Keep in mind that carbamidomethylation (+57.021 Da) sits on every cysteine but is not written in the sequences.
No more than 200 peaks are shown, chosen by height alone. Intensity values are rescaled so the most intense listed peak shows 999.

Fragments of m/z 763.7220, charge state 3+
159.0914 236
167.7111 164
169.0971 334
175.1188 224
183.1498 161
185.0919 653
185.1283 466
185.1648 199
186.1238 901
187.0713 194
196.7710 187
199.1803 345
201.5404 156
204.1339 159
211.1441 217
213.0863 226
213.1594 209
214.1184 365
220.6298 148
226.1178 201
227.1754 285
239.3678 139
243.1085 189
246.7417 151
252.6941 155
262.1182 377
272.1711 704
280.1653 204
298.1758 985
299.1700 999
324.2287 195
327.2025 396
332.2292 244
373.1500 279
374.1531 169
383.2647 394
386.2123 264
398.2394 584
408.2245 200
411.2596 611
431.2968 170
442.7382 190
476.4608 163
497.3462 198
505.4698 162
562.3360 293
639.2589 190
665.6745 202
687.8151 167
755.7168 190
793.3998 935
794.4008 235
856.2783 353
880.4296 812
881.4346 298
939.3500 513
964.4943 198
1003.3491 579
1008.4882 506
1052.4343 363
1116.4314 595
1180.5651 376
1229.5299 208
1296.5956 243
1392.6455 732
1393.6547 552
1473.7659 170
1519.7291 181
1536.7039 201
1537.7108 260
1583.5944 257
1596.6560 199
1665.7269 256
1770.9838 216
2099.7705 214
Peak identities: 332.2292 (y3), 431.2968 (y4), 562.3360 (y5), 964.4943 (y8), 1180.5651 (y10), 1392.6455 (y12), 1536.7039 (y14), 1665.7269 (y15), 185.1283 (b2), 299.1700 (b3), 398.2394 (b4), 687.8151 (y12-18^2), 327.2025 (internal INV), 159.0914 (W immonium), 1393.6547 (y12 isotope), 1537.7108 (y14 isotope)
Best candidate: AINVLLEGSPDTDSWEMVGKK, 98%
Modifications: none
Calculated monoisotopic mass: 2288.1358 Da
Intensity explained: 25%
Source protein: Ubiquitin associated protein 2-like (ubap2l, A0A8C4F906)
Position in protein: 84-104
Taxon: Dicentrarchus labrax
Stretches of unproven order: A1-I2, G8-S9, P10-D11, T12-D13, S14-E16, G19-K21
Likely also present: SPLIIFGDCDM[+15.9949]DK, 2+, precursor 763.85. Ions: 185.0919 (b2), 298.1758 (b3), 411.2596 (b4), 856.2783 (y7), 1003.3491 (y8), 1116.4314 (y9)

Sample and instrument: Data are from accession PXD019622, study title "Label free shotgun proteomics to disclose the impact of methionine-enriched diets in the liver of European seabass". Taxon: Dicentrarchus labrax. Recorded for this sample: material: liver; time: 85 days of feeding. enzyme=trypsin. The measurements were made on Q Exactive.